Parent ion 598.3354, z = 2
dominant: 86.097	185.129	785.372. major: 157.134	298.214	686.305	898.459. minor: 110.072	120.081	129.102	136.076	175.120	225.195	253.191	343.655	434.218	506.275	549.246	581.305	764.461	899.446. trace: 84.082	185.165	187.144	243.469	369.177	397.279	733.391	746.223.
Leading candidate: LALLVHDMQR (prob. 99%)
Modifications: none
Elemental formula: C52H90N16O14S
Precursor mass error: +1.6 ppm
Explained intensity: 80%
Bonds covered: 7 of 9
Source protein: Isochorismatase (Pden_2383, A1B4M9)
Position in protein: 31-40
Protein's organism: Paracoccus denitrificans
Precursor neutral mass: 1194.656 Da
Fragment ions:
y1	175.120
y3	434.218
y4	549.246
y5	686.305
y5++	343.655
y6	785.372
y7	898.459
y8++	506.275
b2	185.129
b3	298.214
a2	157.134
int ALLV	397.279
imm(L/I)	86.097
imm(H)	110.072

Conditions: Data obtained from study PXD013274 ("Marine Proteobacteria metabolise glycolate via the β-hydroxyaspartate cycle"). Sampled organism(s): Paracoccus denitrificans PD1222. Conditions of this sample: strain: PD1222; material: cells; time: mid-exponential phase; extract: SDS lysate, tryptic peptides (SP3). Proteins were subjected to digestion with trypsin. Mass spectrometer used: Q Exactive.